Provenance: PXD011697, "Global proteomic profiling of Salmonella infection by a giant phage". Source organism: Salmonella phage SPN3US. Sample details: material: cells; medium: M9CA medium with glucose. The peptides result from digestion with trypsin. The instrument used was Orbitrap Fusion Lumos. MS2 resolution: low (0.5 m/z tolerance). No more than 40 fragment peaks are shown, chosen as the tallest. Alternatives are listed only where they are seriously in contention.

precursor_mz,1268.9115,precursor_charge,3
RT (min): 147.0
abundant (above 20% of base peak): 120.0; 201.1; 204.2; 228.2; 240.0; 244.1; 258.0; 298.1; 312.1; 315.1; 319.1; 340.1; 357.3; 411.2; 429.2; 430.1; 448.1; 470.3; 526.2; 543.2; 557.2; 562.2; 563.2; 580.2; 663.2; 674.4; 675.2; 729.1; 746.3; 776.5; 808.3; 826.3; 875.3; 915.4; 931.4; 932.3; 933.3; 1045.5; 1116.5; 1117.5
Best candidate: YDDADM[+15.9949]VIVNTC[+57.0215]GFIDSAVQESLEAIGEALNEN[+0.9840]GK
ID confidence: 90%
Modifications: oxidation on M6, carbamidomethylation on C12 and deamidation on N33 | Elemental formula: C160H250N40O63S2 | Monoisotopic mass: 3803.7030 Da | Mass error: +2.5 ppm | Bond coverage: 13 of 34 | Measured neutral mass: 3803.713 Da
Assigned peaks: y9 = 932.3, y5 = 562.2, y9 iso1 = 933.3, y8 = 875.3, b7 = 826.3, y3 = 319.1, y2 = 204.2, y11 = 1116.5, y5 iso1 = 563.2, y7 = 746.3, y6 = 675.2, b5 = 580.2, y10 = 1045.5, b7-H2O = 808.3, b8++ = 470.3, y4 = 448.1, Imm-F = 120.0, y11 iso1 = 1117.5